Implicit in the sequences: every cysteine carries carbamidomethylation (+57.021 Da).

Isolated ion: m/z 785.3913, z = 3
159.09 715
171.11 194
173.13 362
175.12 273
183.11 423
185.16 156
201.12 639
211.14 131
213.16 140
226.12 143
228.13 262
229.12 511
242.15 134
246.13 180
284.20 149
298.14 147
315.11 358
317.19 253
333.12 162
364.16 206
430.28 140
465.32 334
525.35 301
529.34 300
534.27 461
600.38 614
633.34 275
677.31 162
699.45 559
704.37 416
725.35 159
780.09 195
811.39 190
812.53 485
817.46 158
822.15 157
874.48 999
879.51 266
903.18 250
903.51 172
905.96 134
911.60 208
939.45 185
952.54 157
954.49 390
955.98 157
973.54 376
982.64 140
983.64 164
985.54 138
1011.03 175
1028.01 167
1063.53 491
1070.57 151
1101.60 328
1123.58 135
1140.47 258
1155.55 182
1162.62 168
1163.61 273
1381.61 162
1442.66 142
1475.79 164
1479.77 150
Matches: unassigned
Neutral mass: 2353.152 Da

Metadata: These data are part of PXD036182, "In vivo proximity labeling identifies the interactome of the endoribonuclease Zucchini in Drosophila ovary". The analysed material came from Drosophila melanogaster. Sample conditions: material: ovary; genotype: transgenic Zucchini-TurboID; treatment: bait: Zucchini-TurboID; extract: streptavidin-enriched biotinylated peptides. Digestion of the proteins employed trypsin. Acquisition details: instrument Orbitrap Eclipse, fragmentation HCD.